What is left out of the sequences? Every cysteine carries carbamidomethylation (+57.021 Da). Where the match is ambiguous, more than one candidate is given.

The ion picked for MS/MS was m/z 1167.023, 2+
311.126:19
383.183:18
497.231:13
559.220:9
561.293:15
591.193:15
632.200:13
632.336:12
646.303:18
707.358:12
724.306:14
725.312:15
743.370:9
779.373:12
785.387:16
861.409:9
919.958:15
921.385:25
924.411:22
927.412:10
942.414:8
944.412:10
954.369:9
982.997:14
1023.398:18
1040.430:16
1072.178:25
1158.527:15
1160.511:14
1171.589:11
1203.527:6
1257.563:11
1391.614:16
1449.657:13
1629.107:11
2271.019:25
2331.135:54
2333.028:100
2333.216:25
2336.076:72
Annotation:
632.34  y5
724.31  b6
779.37  y6
924.41  b8-H2O
942.41  b8
1391.61  y12
Hits:
#1 FMVQSMFAPPDTSDM(+15.99)EAVWK | low, 60%
#2 something else | low, 40%
Neutral mass: 2332.031 Da

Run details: Sample origin: Mus musculus. Experimental condition: material: sperm from caudal epididymis; time: 8 weeks old; multiplexed genotypes: Tmem232 knockout and wild type. The protease used was trypsin. Instrument = timsTOF Pro. Fragment m/z values are singly charged equivalents where a charge could be assigned, and as recorded otherwise.